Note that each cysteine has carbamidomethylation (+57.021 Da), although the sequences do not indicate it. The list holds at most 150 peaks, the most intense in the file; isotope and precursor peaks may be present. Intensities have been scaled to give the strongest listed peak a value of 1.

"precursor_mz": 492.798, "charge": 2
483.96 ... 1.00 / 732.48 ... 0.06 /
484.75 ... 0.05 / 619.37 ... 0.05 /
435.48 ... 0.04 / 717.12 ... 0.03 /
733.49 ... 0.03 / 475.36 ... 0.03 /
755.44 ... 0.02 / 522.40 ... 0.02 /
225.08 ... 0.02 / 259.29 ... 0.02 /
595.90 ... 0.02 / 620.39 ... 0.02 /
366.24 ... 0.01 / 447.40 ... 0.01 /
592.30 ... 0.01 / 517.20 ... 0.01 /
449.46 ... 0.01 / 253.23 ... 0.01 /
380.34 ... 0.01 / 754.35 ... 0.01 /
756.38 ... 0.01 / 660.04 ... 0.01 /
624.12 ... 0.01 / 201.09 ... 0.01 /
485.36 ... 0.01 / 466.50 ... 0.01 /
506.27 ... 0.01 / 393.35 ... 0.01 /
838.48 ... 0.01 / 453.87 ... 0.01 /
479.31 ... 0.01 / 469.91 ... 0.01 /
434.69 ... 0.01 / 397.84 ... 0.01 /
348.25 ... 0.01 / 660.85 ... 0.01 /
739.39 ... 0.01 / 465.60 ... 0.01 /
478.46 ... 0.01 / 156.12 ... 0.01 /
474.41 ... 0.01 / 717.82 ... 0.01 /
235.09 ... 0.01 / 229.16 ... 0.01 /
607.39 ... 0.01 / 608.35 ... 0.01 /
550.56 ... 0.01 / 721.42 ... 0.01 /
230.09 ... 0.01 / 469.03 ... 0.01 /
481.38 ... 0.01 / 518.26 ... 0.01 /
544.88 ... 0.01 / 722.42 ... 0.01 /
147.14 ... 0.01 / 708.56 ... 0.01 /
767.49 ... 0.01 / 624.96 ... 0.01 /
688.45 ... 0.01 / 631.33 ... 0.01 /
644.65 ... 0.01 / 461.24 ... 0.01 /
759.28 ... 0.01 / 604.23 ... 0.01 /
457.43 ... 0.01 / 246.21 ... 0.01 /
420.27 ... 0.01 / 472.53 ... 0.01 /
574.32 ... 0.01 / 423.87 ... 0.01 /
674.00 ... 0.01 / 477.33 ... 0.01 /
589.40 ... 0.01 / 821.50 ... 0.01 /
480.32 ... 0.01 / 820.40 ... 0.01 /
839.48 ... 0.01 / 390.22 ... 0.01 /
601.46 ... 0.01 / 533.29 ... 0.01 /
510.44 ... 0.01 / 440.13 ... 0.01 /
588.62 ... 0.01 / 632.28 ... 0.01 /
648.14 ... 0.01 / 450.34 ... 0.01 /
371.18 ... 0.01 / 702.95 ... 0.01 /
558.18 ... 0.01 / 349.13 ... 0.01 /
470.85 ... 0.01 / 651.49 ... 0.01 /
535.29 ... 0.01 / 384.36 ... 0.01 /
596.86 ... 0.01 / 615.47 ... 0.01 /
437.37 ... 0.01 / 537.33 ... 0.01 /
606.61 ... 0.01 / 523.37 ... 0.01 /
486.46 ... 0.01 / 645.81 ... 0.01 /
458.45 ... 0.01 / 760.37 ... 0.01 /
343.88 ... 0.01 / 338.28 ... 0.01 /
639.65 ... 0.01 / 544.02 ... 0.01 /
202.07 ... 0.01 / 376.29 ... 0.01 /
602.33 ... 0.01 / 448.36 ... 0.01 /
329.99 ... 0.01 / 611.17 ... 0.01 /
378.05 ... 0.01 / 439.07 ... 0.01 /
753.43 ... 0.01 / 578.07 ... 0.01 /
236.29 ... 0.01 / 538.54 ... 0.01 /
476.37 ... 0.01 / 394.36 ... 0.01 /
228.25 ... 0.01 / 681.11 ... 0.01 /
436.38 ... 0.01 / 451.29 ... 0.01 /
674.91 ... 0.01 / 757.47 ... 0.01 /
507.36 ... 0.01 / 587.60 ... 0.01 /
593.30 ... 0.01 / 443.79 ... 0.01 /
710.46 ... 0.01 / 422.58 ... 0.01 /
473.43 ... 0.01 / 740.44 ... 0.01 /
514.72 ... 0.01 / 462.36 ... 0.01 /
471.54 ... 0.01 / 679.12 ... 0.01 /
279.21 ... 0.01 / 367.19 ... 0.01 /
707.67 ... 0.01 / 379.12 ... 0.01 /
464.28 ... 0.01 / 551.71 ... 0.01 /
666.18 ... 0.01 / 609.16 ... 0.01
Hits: {"GPLPINFVK": "highly likely"}
Modifications: none
Formula: C48H77N11O11
Calculated mass: 983.5804 Da
Share of listed intensity explained: 50%
Cleavages seen: 0 of 8
Organism: Magallana gigas
Residues the ladder does not order: G1-K9
Ions assigned:
- 483.96: precursor-H2O^2+

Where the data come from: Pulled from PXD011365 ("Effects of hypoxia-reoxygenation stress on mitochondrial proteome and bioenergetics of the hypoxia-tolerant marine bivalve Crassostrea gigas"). Sample source (organism): Magallana gigas. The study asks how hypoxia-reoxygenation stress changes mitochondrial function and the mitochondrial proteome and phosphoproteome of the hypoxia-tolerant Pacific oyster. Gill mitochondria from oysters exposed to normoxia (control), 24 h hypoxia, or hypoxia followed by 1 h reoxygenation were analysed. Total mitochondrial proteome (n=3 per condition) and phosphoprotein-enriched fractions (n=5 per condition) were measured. For digestion, trypsin was used. Fragments were measured at unit resolution, so match them within 0.5 m/z.